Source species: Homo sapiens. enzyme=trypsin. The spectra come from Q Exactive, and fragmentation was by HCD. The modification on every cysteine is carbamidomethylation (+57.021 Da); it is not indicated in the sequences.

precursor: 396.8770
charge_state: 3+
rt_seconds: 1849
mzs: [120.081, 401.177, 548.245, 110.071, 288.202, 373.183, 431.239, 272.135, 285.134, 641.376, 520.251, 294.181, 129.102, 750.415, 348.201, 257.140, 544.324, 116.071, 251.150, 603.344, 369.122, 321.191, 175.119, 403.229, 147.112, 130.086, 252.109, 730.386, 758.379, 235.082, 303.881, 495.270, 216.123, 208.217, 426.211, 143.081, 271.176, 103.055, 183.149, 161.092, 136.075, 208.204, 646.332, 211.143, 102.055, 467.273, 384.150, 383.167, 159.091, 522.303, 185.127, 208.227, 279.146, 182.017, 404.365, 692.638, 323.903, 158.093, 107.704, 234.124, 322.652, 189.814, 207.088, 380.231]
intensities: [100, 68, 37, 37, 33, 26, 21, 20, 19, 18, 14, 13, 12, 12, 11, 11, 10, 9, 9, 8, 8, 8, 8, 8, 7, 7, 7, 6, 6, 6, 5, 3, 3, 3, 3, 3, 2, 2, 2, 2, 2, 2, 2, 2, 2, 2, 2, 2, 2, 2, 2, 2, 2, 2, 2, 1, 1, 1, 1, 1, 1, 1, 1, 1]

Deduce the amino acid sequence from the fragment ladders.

In neutral form, the 3+ precursor at m/z 396.8770 has a mass of 1187.609 Da.

Reading the y ions from the C-terminus, with water plus a proton (19.018) as the start:
y1 147.112: +128.094 = K
y2 294.181: +147.069 = F
y3 431.239: +137.058 = H
y4 544.324: +113.085 = L/I
y5 641.376: +97.052 = P
From the last y ion up to MH+: 547.24 = residues left unassigned

b ladder from the N-terminus, baseline proton = 1.007:
b2 272.135: +271.128 = possibly D + R
b3 401.177: +129.042 = E
b4 548.245: +147.068 = F
b6 758.379: +210.134 = possibly L/I + P
Mass difference, last b ion to MH+ minus H2O: 412.23 = residues left unassigned

These steps get as far as [271.128 Da]EFPLHFK, leaving the gaps open. Read L as L or I.

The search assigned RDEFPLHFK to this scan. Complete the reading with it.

Gap 271.128 -> RD (271.128)
The whole peptide comes to 1187.609 Da, against 1187.609 measured.

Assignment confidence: very high, 99%
Interpreted peaks:
m/z 147.112: y1
m/z 294.181: y2
m/z 431.239: y3
m/z 216.123: y3²⁺
m/z 544.324: y4
m/z 641.376: y5
m/z 321.191: y5²⁺
m/z 272.135: b2
m/z 401.177: b3
m/z 548.245: b4
m/z 758.379: b6
m/z 129.102: y1-H2O
m/z 130.086: y1-NH3
m/z 383.167: b3-H2O
m/z 384.150: b3-NH3
m/z 373.183: a3
m/z 520.251: a4
m/z 730.386: a6
m/z 183.149: internal PL-CO
m/z 211.143: internal PL
m/z 251.150: internal LH
m/z 257.140: internal HF-CO
m/z 285.134: internal HF
m/z 348.201: internal PLH
m/z 495.270: internal FPLH
m/z 102.055: E immonium
m/z 110.071: H immonium
m/z 120.081: F immonium